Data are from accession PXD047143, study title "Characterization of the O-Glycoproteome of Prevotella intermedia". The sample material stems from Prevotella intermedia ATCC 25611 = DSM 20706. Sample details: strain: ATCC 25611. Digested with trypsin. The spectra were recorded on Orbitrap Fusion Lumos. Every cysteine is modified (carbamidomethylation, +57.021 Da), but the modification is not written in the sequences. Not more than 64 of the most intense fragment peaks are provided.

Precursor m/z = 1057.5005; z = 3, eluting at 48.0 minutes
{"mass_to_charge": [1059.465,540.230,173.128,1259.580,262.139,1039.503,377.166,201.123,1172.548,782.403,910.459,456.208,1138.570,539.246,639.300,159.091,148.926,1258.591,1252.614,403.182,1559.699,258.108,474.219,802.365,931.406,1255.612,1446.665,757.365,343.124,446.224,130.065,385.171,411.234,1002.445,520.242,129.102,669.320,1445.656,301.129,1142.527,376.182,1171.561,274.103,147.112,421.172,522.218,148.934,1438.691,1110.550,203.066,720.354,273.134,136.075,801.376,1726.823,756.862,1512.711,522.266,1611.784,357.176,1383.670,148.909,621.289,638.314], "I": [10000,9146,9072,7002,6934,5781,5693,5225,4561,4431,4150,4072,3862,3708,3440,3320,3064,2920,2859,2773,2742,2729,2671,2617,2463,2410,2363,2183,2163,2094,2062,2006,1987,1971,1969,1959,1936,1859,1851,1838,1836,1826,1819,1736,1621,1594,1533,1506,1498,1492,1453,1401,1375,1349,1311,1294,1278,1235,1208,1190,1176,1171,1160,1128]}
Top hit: SLSDAPGGAKEELQEVNWSLGAEYVYN[Deamidated]DK
Estimated probability: 0.90
Not ruled out: -
Formula: C139H208N34O51
Calculated monoisotopic mass: 3169.4728 Da
Precursor mass error: +2.2 ppm
Matched intensity: 70%
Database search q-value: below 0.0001
Measured neutral mass: 3169.480 Da
Order taken from the database: S1-L2, S3-D4, P6-E12
Identified fragments: 1059.47 y9, 540.23 y4, 173.13 a2, 1259.58 y11, 262.14 y2, 377.17 y3, 201.12 b2, 1172.55 y10, 456.21 b5-H2O, 639.30 y5, 159.09 imm W, 403.18 b4, 1559.70 y13, 258.11 int(QE), 474.22 b5, 802.37 y6, 931.41 y7, 1255.61 b13, 1446.67 b27-NH3^2, 757.37 b15^2 M+1, 446.22 a5, 385.17 b4-H2O, 411.23 int(PGGAK), 1002.45 y8, 129.10 y1-H2O, 1445.66 y12, 301.13 int(NW), 1142.53 b12, 274.10 int(SDA), 147.11 y1, 421.17 int(GAEY), 522.22 y4-H2O, 203.07 int(SD), 273.13 int(NW-CO), 136.08 imm Y, 756.86 b15^2, 1512.71 b15, 1611.78 b16, 357.18 int(QEV), 1383.67 b14, 621.29 y5-H2O